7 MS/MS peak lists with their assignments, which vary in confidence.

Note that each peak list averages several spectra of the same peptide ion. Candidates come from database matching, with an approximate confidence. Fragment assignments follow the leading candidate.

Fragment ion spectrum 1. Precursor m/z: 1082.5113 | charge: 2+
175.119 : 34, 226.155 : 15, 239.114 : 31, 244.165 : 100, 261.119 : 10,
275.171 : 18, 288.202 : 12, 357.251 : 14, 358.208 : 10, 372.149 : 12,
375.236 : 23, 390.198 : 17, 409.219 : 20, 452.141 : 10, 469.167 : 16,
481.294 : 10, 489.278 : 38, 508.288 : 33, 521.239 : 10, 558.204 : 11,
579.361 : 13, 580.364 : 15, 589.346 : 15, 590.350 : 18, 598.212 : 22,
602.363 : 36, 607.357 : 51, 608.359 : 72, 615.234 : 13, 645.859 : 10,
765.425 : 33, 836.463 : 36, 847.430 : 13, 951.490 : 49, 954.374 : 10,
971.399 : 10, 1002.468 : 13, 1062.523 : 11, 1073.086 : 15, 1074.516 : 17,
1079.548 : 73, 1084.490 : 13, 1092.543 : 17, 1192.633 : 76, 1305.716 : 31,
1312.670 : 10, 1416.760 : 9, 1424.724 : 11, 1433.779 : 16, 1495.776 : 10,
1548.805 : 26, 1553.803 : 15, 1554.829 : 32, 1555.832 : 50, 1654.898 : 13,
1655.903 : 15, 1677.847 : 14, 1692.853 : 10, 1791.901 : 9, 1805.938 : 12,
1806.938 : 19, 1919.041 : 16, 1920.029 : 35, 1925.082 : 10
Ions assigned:
175.119 y1
288.202 y2
358.208 y3-NH3
372.149 b4
375.236 y3
469.167 b5-H2O
489.278 y4
598.212 b6-H2O
602.363 y5
765.425 y6
836.463 y7
951.490 y8
954.374 b9-H2O
1062.523 y9-NH3
1079.548 y9
1192.633 y10
1305.716 y11
1416.760 y12-NH3
1433.779 y12
1548.805 y13
1677.847 y14
Candidate: GGEQN[+0.9840]EDQLLQDAYLNSLR, leaning; alternatively GGEQ[+0.9840]NEDQLLQDAYLNSLR, doubtful
Protein match: O-acetyl-ADP-ribose deacetylase (ymdB, P0A8D6)

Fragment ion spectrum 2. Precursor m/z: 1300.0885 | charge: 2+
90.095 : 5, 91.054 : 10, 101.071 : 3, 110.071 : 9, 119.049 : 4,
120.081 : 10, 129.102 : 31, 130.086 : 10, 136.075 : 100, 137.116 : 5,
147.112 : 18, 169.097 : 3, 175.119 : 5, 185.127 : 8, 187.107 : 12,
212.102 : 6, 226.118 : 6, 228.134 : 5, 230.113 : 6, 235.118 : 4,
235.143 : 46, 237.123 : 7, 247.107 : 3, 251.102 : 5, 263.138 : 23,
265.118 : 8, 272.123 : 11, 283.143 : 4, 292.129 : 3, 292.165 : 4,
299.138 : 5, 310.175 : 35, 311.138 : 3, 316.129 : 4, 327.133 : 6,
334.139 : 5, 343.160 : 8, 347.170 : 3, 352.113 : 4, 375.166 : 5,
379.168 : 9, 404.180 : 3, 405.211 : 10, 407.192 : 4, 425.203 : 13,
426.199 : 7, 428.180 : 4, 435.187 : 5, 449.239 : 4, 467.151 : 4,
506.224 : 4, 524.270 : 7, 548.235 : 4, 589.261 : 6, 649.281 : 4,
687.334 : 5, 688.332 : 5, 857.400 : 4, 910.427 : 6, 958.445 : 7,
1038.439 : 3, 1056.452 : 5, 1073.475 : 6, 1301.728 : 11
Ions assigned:
120.081 F immonium
129.102 y1-H2O
130.086 y1-NH3
136.075 Y immonium
147.112 y1
212.102 internal-GAT-H2O
228.134 internal-VGA
230.113 internal-GAT
235.143 a2
237.123 internal-TY-CO
247.107 internal-TY-H2O
263.138 b2
265.118 internal-TY
272.123 internal-DVG
283.143 internal-YF-CO
292.165 y2-H2O
310.175 y2
311.138 internal-YF
343.160 internal-DVGA
407.192 y3-H2O
425.203 y3
426.199 y3 M+1
435.187 internal-GATY[+42.0106]
524.270 y4
687.334 y5
688.332 b7-H2O
857.400 y7-H2O
958.445 y8-CH4SO
Candidate: YVDVGATY[+42.0106]YFNKNM[+15.9949]STYVDYK, fairly confident
Elemental formula: C120H167N25O38S
Bonds covered: 6 of 20
Protein match: Outer membrane porin C (ompC, P06996)
Order not shown by the fragments: Y1-V2, D3-T16

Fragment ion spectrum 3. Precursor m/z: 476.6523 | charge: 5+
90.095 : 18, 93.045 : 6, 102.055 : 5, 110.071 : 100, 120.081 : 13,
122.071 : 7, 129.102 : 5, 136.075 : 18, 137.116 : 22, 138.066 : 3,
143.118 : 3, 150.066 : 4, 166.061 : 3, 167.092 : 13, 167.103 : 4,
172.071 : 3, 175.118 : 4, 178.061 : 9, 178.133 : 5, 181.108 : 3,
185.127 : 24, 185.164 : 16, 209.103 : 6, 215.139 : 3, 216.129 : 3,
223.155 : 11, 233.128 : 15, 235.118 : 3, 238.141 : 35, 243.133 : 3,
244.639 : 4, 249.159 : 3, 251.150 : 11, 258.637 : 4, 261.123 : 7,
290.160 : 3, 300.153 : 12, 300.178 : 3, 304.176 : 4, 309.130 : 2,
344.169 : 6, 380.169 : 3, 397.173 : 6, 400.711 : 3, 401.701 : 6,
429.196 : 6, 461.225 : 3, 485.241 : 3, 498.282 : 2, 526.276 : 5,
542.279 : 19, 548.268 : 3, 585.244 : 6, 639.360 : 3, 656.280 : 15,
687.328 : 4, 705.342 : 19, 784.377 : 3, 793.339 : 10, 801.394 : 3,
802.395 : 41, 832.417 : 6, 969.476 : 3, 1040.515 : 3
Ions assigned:
102.055 E immonium
110.071 H immonium
136.075 Y immonium
172.071 internal-GN
181.108 internal-AH-CO
185.127 y1
185.164 a2
209.103 internal-AH
215.139 internal-LE-CO
223.155 internal-HL-CO
233.128 internal-PY-CO
235.118 internal-HP
243.133 internal-LE
251.150 internal-HL
261.123 internal-PY
300.153 y2
300.178 internal-YK[+8.0142]
309.130 internal-HGN
344.169 y5-H2O++
380.169 internal-AHGN
401.701 y6++
429.196 y3
461.225 y7-H2O++
542.279 y4
687.328 y5-H2O
705.342 y5
784.377 y6-H2O
802.395 y6
Candidate: VIGHLAHGNLEYK[+8.0142]HPYLEDR[+10.0083], fairly confident
Elemental formula: C95[13C]12H161N25[15N]6O30
Bonds covered: 6 of 19
Protein match: ATP synthase gamma chain (atpG, P0ABA6)
Order not shown by the fragments: V1-H14

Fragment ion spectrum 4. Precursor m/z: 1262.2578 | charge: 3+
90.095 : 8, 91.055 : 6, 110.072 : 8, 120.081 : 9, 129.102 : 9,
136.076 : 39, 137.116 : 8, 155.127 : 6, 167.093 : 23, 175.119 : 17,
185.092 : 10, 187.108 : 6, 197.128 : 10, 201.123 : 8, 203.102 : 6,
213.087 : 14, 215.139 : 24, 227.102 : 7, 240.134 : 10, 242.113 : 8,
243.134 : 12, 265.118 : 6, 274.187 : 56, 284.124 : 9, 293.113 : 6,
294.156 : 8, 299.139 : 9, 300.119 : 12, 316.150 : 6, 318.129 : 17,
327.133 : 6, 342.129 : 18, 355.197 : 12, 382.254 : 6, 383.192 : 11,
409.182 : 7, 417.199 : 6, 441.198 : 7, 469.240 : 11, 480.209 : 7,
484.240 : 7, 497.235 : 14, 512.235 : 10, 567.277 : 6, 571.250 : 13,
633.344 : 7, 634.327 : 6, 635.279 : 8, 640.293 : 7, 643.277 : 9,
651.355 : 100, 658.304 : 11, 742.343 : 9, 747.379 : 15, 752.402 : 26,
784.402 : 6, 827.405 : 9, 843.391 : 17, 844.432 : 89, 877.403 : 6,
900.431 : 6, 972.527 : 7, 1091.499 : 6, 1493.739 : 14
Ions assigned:
110.072 H immonium
120.081 F immonium
136.076 Y immonium
175.119 y1
215.139 a2
243.134 b2
274.187 y2
383.192 internal-IPD[+57.0215]
484.240 a4
512.235 b4
571.250 internal-PPFND
635.279 internal-PD[+57.0215]EVH
747.379 y6
827.405 y7-NH3
844.432 y7
877.403 b7
972.527 y8
1091.499 b9
Candidate: EIPD[+57.0215]EVHVDPYLCTYY[+57.0215]YEINNQKPPFNDVR, tentative; alternatively EIPDEVH[+57.0215]VDPYLCTYY[+57.0215]YEINNQKPPFNDVR, doubtful; alternatively [+57.0215]-EIPDEVHVDPYLCTYY[+57.0215]YEINNQKPPFNDVR, doubtful; alternatively EIPDE[+57.0215]VHVDPYLCTYY[+57.0215]YEINNQKPPFNDVR, doubtful

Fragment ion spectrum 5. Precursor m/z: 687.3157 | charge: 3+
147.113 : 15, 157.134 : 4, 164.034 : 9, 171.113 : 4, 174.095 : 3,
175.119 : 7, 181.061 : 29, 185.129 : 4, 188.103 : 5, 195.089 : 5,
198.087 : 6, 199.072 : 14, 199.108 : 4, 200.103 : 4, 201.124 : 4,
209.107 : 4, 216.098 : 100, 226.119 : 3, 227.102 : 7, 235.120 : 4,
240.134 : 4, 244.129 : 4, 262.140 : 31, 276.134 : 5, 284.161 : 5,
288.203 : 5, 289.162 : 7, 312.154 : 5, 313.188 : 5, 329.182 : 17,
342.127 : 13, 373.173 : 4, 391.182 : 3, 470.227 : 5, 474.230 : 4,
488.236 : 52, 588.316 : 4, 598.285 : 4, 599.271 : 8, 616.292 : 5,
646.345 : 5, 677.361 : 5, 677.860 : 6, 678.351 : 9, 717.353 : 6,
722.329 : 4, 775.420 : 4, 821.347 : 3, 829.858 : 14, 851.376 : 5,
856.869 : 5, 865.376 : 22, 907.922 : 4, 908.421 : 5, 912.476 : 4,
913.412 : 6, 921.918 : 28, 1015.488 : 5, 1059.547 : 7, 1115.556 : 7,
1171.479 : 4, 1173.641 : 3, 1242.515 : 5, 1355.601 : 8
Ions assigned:
147.113 y1
157.134 internal-LA-CO
185.129 internal-LA
188.103 a2
195.089 internal-HG
198.087 b2-H2O
199.072 b2-NH3
199.108 internal-PE-CO
209.107 internal-AH
216.098 b2
226.119 internal-QP
227.102 internal-PE
244.129 y2-H2O
262.140 y2
276.134 internal-GFA
312.154 b3-NH3
313.188 internal-QLA
329.182 b3
342.127 internal-PED
373.173 y3-H2O
391.182 y3
470.227 y4-H2O
488.236 y4
598.285 y5-H2O
599.271 y5-NH3
616.292 y5
Candidate: SQLACGNLAHGFAACQPEDK, fairly confident
Elemental formula: C86H134N26O29S2
Bonds covered: 7 of 19
Protein match: Phosphogluconate dehydratase (edd, P0ADF6)
Order not shown by the fragments: S1-Q2, A4-C15

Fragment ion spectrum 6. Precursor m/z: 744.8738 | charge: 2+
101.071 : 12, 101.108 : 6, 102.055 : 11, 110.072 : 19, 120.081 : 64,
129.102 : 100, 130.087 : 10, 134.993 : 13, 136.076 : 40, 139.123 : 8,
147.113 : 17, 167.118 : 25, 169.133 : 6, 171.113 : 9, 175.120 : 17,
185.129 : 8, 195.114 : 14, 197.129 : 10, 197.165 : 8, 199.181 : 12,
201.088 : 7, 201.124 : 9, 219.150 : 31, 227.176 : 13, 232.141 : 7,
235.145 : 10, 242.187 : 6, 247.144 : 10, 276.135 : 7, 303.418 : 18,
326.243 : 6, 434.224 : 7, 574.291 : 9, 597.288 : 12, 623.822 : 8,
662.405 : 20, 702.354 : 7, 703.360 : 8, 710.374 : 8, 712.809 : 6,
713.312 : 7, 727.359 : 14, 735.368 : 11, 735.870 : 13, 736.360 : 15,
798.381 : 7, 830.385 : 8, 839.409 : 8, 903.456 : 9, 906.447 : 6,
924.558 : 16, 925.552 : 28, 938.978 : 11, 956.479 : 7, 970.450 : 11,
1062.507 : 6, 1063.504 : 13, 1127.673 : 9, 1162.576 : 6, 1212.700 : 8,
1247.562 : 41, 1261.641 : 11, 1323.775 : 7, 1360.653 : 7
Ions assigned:
101.108 a1
102.055 E immonium
129.102 y1-H2O
130.087 y1-NH3
136.076 Y immonium
147.113 y1
242.187 b2
434.224 y4
597.288 y5
710.374 y6
735.870 precursor-H2O++
736.360 precursor-NH3++
839.409 y7
970.450 y8
1247.562 y10
1360.653 y11
Candidate: KISW[+3.9949]MEIYTGEK, confident
Elemental formula: C67H105N15O21S
Bonds covered: 8 of 11
Protein match: Isocitrate dehydrogenase [NADP] (icd, P08200)
Order not shown by the fragments: S3-W4, T9-E11

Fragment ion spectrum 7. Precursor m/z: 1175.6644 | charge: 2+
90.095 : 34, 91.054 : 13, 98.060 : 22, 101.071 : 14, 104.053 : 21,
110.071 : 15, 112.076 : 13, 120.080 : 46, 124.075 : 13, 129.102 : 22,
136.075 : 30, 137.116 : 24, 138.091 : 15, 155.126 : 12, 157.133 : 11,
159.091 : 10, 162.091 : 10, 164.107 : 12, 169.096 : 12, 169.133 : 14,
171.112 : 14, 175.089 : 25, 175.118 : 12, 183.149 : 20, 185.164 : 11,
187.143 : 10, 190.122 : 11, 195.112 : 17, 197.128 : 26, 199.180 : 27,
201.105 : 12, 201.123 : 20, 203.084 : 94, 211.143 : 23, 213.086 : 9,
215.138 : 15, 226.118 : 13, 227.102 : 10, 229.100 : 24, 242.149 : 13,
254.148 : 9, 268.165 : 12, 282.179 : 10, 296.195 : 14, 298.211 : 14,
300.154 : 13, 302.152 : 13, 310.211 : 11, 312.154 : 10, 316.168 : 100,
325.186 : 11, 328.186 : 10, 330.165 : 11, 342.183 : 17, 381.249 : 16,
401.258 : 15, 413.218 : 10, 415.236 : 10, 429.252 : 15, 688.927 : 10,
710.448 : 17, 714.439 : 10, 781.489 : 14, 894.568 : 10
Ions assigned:
104.053 M immonium
137.116 y1-H2O
155.126 y1
175.089 a2
203.084 b2
298.211 internal-ALI
312.154 internal-VDP
316.168 b3
328.186 internal-IVD
330.165 internal-TID
342.183 internal-PML
401.258 a4
413.218 internal-PMLA
429.252 b4
710.448 y6
781.489 y7
894.568 y8
Candidate: MALIVDPMLATGGSVIATIDLLK[+8.0142], fairly confident
Elemental formula: C99[13C]6H184N22[15N]2O31S2
Bonds covered: 7 of 22
Protein match: Uracil phosphoribosyltransferase (upp, P0A8F0)
Order not shown by the fragments: M1-A2, V5-V15, T18-L22

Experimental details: Sample origin: Escherichia coli. Fragmented by HCD.